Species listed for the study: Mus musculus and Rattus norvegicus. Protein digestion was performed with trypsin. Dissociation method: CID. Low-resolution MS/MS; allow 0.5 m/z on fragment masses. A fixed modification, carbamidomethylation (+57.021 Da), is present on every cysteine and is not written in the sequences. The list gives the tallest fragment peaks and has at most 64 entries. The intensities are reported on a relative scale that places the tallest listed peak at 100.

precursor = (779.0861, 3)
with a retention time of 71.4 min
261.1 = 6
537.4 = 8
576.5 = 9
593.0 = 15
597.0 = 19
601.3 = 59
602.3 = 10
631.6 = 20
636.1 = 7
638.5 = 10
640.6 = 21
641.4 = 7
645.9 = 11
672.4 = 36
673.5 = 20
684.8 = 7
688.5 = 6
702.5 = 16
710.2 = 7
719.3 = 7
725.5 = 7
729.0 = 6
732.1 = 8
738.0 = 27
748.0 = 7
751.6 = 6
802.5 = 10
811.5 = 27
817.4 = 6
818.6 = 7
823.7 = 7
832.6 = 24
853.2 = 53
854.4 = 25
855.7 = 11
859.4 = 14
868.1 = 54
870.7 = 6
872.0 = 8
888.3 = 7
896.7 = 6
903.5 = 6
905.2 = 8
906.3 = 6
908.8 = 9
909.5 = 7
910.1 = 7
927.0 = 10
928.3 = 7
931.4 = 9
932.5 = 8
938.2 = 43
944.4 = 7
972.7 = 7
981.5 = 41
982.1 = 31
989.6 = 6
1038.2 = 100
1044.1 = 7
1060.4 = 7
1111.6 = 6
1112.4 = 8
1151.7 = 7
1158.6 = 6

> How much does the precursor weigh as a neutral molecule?
A neutral mass of 2334.236 Da follows from (m/z − 1.00728) × 3.

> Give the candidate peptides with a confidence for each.
IFLSGITEEERQFLAPPM[Oxidation]LK
Confidence: near certain, 99%

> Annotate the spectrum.
  261.1 b2
  601.3 y5
  602.3 y5 iso1
  631.6 b6
  638.5 b11²⁺
  672.4 y6
  702.5 b12²⁺
  738.0 y12²⁺
  802.5 y13²⁺
  832.6 b14²⁺
  853.2 y14²⁺
  868.1 b15²⁺
  909.5 y15²⁺
  938.2 y16²⁺
  981.5 y17²⁺
  1038.2 y18²⁺
  1060.4 y9
  1111.6 y19²⁺

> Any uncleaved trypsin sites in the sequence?
The missed-cleavage count is 1, with no cut after R11.

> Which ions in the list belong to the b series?
b2, b6, b11, b12, b14 and b15.

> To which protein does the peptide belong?
SH3 and multiple ankyrin repeat domains protein 2 (Shank2, Q80Z38, Mus musculus), residues 479 to 498; number of other genes with the same peptide: 2.

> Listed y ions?
y5, y6, y9, y12, y13, y14, y15, y16, y17, y18 and y19.